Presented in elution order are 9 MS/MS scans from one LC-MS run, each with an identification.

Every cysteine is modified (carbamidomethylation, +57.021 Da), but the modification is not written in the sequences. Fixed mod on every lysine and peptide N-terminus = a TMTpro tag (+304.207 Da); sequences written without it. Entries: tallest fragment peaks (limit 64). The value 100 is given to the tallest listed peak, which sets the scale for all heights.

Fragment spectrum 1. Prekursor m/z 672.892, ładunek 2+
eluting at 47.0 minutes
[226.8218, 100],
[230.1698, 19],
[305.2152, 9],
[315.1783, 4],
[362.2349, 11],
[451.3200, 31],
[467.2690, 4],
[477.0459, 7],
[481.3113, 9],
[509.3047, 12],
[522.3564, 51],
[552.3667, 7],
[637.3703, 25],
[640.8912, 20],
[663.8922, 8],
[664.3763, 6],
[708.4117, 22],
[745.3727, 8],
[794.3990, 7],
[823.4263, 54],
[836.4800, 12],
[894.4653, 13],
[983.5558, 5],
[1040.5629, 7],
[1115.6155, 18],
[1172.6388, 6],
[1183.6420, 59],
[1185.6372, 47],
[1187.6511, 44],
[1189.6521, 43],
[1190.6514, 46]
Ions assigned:
451.3200	y1
522.3564	y2
836.4800	y5
983.5558	y6
362.2349	b1
509.3047	b2
637.3703	b3
823.4263	b5
894.4653	b6
481.3113	a2
663.8922	precursor-H2O++
664.3763	precursor-NH3++
305.2152	whole tag
Suggested sequence: GFQAN[+0.9840]AK
Confidence: 0.99
Formula: C48[13C]14H99N11[15N]4O17 | Matched intensity: 34% | Source protein: Flagellar hook protein FlgE (flgE, Q6MHY9) | Position in protein: 404-410 | Measured neutral mass: 1343.769 Da

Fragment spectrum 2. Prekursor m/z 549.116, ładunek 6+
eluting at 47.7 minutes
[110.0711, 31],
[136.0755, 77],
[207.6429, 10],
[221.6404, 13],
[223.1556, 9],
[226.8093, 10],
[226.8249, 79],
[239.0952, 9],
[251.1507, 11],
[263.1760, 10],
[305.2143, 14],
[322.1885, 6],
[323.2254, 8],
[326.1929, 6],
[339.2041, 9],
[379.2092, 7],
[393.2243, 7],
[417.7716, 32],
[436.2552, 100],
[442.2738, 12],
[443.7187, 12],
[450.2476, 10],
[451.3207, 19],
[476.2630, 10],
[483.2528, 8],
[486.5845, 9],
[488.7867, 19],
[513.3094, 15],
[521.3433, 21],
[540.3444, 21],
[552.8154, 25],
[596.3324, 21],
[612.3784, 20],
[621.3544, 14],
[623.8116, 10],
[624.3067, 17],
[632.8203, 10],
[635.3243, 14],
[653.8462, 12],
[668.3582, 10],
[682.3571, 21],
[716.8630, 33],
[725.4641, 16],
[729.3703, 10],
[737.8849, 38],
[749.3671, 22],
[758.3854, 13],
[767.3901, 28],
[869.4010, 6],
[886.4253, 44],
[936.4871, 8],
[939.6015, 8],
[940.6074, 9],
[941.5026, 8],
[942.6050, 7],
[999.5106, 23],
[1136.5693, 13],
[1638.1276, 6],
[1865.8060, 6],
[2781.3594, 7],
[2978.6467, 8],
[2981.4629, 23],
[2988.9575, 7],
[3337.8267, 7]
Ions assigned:
322.1885	y2
393.2243	y3
450.2476	y4
635.3243	y6
749.3671	y7
886.4253	y8
443.7187	y8++
999.5106	y9
1136.5693	y10
632.8203	y11++
737.8849	y13++
442.2738	b1
221.6404	b1++
513.3094	b2
612.3784	b3
725.4641	b4
488.7867	b6++
326.1929	b6+++
552.8154	b7++
596.3324	b8++
653.8462	b9++
682.3571	b10++
869.4010	y8-NH3
624.3067	y11-NH3++
729.3703	y13-NH3++
716.8630	b11-H2O++
767.3901	b12-H2O++
223.1556	int(IH-CO)
251.1507	int(IH)
339.2041	int(PLQ)
379.2092	int(LQH)
476.2630	int(PLQH)
110.0711	imm(H)
136.0755	imm(Y)
305.2143	whole tag
Suggested sequence: HAVIHNQSN[+0.9840]GSTYTPLQHIHNGQGAFR
Confidence: 0.90
Formula: C137[13C]7H218N44[15N]2O43 | Matched intensity: 57% | Measured neutral mass: 3288.652 Da

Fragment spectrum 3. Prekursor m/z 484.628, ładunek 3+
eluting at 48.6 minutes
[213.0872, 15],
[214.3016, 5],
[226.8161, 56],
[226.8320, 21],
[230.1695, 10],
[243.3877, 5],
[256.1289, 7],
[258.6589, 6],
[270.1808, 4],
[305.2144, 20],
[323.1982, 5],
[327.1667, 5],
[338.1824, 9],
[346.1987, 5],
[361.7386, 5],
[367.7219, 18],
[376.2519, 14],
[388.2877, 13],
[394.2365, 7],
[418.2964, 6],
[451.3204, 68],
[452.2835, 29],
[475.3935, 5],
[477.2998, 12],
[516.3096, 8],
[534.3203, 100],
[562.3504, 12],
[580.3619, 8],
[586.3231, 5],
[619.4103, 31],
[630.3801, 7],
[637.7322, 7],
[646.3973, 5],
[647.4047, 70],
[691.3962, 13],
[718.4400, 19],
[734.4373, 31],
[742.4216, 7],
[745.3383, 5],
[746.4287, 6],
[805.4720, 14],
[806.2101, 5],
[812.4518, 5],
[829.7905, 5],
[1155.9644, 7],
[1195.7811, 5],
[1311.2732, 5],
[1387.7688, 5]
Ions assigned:
451.3204	y1
580.3619	y2
734.4373	y4
367.7219	y4++
805.4720	y5
376.2519	b1
477.2998	b2
534.3203	b3
647.4047	b4
718.4400	b5
562.3504	y2-H2O
323.1982	y3-H2O++
394.2365	y5-H2O++
516.3096	b3-H2O
619.4103	a4
213.0872	int(T[-18.0106]E)
305.2144	whole tag
Suggested sequence: ATGLAAT[-18.0106]EK
Confidence: 0.85
Formula: C52[13C]14H112N12[15N]4O19 | Matched intensity: 62% | Source protein: Phenylalanine--tRNA ligase beta subunit (pheT, Q6MMJ1) | Position in protein: 537-545 | Measured neutral mass: 1450.862 Da

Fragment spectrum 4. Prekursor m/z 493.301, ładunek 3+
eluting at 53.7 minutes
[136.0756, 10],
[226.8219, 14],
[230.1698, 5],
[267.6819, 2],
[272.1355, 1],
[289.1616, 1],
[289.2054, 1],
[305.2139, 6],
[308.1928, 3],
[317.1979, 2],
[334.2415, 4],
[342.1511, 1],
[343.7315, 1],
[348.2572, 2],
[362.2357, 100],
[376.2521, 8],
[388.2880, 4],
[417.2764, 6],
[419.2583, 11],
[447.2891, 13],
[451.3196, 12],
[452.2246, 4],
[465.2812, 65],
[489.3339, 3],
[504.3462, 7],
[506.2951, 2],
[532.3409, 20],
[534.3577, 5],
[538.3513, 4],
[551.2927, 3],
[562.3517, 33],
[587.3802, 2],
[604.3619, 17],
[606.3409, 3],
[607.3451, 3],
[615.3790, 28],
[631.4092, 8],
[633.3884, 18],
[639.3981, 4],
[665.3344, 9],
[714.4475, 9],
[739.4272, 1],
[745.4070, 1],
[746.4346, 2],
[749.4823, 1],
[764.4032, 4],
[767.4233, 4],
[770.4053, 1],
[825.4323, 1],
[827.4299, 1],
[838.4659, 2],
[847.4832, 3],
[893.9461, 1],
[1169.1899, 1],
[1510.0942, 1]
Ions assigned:
451.3196	y1
534.3577	y2
267.6819	y2++
631.4092	y3
746.4346	y4
362.2357	b1
419.2583	b2
532.3409	b3
633.3884	b4
847.4832	b6
615.3790	b4-H2O
714.4475	b5-H2O
334.2415	a1
504.3462	a3
305.2139	whole tag
Suggested sequence: GGITVDPT[-18.0106]K
Confidence: 0.90
Formula: C54[13C]14H114N12[15N]4O19 | Matched intensity: 49% | Source protein: Glutamate dehydrogenase (Bd0717, Q6MPX2) | Position in protein: 113-121 | Measured neutral mass: 1476.881 Da

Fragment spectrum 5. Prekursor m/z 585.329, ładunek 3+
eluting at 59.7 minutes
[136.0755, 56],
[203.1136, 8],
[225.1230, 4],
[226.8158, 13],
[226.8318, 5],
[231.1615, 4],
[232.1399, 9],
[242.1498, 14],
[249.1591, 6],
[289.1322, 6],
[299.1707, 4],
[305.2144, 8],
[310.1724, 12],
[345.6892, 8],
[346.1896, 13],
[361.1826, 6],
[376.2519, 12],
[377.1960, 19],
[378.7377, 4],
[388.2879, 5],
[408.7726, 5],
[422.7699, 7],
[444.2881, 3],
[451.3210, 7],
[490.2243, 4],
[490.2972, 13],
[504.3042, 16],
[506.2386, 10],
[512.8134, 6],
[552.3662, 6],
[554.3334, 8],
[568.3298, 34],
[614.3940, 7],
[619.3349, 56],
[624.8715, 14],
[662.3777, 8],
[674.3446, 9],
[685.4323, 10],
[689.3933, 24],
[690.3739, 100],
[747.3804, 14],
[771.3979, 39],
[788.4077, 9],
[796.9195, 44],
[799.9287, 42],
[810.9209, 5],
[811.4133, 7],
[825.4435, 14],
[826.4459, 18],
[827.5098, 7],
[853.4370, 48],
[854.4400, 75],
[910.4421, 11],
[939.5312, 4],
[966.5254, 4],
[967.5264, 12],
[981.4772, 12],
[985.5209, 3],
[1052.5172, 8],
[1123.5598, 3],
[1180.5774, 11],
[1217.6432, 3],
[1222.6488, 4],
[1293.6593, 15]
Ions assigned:
377.1960	y3
506.2386	y4
747.3804	y6
910.4421	y7
981.4772	y8
1052.5172	y9
1123.5598	y10
1180.5774	y11
1293.6593	y12
231.1615	b1++
422.7699	b6++
504.3042	b7++
568.3298	b8++
624.8715	b9++
689.3933	b10++
289.1322	y2-NH3
614.3940	b3-NH3
685.4323	b4-NH3
378.7377	b5-NH3++
827.5098	b6-NH3
242.1498	int(IGA)
136.0755	imm(Y)
305.2144	whole tag
Suggested sequence: RIGAAAYQLEAMR
Confidence: 0.99
Formula: C70[13C]7H129N21[15N]2O21S | Matched intensity: 32% | Source protein: Acyl-coenzyme A dehydrogenase (Bd2174, Q6ML47) | Position in protein: 428-440 | Measured neutral mass: 1752.965 Da

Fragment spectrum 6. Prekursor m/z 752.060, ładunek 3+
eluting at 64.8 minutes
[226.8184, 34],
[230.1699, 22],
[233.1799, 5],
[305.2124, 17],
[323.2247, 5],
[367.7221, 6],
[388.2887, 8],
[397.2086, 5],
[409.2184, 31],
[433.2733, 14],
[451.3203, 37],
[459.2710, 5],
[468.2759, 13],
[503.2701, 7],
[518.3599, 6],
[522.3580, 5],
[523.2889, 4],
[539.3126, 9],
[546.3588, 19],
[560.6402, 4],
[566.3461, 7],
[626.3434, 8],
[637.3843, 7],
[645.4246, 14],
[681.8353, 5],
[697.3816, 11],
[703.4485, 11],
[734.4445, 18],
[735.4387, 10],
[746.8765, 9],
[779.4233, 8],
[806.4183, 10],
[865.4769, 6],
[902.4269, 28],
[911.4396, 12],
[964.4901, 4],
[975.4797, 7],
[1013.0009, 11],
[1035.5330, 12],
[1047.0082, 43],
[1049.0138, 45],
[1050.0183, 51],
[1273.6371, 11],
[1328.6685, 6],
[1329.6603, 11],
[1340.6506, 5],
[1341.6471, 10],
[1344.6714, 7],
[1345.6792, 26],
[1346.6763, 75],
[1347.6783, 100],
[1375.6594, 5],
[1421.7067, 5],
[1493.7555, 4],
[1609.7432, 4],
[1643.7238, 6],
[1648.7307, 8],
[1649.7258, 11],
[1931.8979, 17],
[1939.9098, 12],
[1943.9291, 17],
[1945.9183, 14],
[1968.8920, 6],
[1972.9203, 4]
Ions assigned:
451.3203	y1
566.3461	y2
637.3843	y3
734.4445	y4
367.7221	y4++
1609.7432	y13
433.2733	b2
546.3588	b3
645.4246	b4
1344.6714	b11-H2O
518.3599	a3
305.2124	whole tag
Suggested sequence: GAIVGMTGYGESAPADK plus a sodium ion in place of a proton (+21.982 Da), site not determined
Confidence: 0.90
Measured neutral mass: 2253.158 Da

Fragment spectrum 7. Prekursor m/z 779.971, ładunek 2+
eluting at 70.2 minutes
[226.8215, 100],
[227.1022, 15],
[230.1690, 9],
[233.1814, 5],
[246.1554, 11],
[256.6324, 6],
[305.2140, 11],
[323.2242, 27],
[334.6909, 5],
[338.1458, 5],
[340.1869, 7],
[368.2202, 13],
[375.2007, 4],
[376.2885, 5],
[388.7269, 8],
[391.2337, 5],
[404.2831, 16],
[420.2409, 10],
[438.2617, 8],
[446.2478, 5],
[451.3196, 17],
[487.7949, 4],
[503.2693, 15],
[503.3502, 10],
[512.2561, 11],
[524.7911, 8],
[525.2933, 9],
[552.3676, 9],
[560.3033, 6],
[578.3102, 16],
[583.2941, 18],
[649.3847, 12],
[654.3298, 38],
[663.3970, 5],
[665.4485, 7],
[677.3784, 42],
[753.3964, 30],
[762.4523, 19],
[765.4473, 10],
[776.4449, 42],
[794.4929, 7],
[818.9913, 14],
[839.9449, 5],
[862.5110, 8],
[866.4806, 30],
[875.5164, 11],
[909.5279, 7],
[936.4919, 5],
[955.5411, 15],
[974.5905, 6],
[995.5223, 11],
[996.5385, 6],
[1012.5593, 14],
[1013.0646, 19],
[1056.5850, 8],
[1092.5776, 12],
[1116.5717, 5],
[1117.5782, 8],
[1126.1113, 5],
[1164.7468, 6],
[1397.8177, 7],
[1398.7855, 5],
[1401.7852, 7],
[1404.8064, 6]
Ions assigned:
451.3196	y1
552.3676	y2
665.4485	y3
794.4929	y4
909.5279	y5
1056.5850	y6
404.2831	b1
503.3502	b2
765.4473	b4
376.2885	a1
305.2140	whole tag
Suggested sequence: VVFN[+0.9840]EITK
Confidence: 0.90
Formula: C60[13C]14H121N11[15N]4O20 | Matched intensity: 13% | Measured neutral mass: 1557.927 Da

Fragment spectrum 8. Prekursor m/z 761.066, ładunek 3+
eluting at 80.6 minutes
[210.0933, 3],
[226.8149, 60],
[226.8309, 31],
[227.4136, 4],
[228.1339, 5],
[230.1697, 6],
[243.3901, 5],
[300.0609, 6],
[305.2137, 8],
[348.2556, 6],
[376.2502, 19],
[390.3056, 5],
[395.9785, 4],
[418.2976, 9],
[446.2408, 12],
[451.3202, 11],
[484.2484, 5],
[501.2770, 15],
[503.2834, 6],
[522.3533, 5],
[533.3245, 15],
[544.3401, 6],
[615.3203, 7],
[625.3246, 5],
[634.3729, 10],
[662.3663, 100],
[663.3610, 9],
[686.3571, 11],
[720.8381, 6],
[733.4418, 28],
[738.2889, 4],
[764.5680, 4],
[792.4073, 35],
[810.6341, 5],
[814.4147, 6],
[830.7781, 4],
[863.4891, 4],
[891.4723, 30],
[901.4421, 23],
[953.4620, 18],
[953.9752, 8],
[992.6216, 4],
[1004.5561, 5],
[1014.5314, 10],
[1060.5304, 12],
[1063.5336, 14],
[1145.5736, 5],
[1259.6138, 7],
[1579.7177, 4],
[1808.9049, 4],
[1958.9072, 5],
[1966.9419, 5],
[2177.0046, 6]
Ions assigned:
501.2770	y4
615.3203	y5
686.3571	y6
814.4147	y7
901.4421	y8
1014.5314	y9
376.2502	b1
663.3610	b4
792.4073	b5
891.4723	b6
1004.5561	b7
484.2484	y4-NH3
348.2556	a1
305.2137	whole tag
Suggested sequence: AASEEVINM[+15.9949]LSQANPQTR selected as M+2
Confidence: 0.90
Formula: C88[13C]7H160N26[15N]2O34S | Matched intensity: 29% | Measured neutral mass: 2280.176 Da (M+2 peak)

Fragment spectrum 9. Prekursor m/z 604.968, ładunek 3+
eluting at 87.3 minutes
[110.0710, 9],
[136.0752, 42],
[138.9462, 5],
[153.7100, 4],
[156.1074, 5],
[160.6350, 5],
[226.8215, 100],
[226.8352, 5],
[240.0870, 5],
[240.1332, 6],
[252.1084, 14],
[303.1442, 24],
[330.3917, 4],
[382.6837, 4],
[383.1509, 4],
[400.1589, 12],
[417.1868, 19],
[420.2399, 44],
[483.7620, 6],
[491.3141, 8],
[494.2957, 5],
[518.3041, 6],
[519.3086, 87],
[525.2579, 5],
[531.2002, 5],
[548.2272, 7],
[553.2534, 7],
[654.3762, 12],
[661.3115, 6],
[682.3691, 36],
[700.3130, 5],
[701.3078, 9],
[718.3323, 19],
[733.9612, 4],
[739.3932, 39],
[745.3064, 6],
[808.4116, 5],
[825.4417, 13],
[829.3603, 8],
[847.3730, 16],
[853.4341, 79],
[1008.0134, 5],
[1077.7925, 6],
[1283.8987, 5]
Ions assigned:
303.1442	y2
417.1868	y3
548.2272	y4
661.3115	y5
718.3323	y6
847.3730	y7
420.2399	b1
519.3086	b2
682.3691	b3
739.3932	b4
853.4341	b5
400.1589	y3-NH3
531.2002	y4-NH3
701.3078	y6-NH3
829.3603	y7-H2O
491.3141	a2
654.3762	a3
825.4417	a5
252.1084	int(NH)
383.1509	int(MNH)
110.0710	imm(H)
136.0752	imm(Y)
Suggested sequence: DVYGNIEGLMNHF
Confidence: 0.99
Formula: C75[13C]7H122N18[15N]2O24S | Matched intensity: 71% | Source protein: NADH-quinone oxidoreductase subunit C/D (nuoC, Q6MIR5) | Position in protein: 467-479 | Measured neutral mass: 1811.882 Da

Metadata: Digestion was done with trypsin. Mass spectrometer used: Orbitrap Fusion Lumos.